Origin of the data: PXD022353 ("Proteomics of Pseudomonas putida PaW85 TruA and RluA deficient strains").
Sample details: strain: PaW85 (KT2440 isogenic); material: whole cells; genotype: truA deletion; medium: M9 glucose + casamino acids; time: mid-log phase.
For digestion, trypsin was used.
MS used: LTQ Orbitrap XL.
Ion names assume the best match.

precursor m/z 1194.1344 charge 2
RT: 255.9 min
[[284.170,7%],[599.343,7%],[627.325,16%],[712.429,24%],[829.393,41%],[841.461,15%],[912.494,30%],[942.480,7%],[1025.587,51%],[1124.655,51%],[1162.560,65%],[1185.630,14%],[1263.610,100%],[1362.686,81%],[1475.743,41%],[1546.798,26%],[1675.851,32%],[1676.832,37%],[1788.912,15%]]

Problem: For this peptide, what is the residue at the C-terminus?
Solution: K, that is, lysine.

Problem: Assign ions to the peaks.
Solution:
ion	m/z
y2	284.17
y5	627.33
y7	829.39
y8	942.48
y10	1162.56
y11	1263.61
y12	1362.69
y13	1475.74
y14	1546.80
y15	1675.85
y16	1788.91
b5	599.34
b6	712.43
b7	841.46
b8	912.49
b9	1025.59
b10	1124.66
prec-NH3^2	1185.63

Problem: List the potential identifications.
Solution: LKVEEIEALVTGYIAMNTQHK
Est. probability: 99%

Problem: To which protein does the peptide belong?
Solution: Dipeptide ABC transporter-periplasmic binding protein (dppA-I, Q88PG8), residues 290 to 310.

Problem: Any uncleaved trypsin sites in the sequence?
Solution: Count: 1. Location: after K2.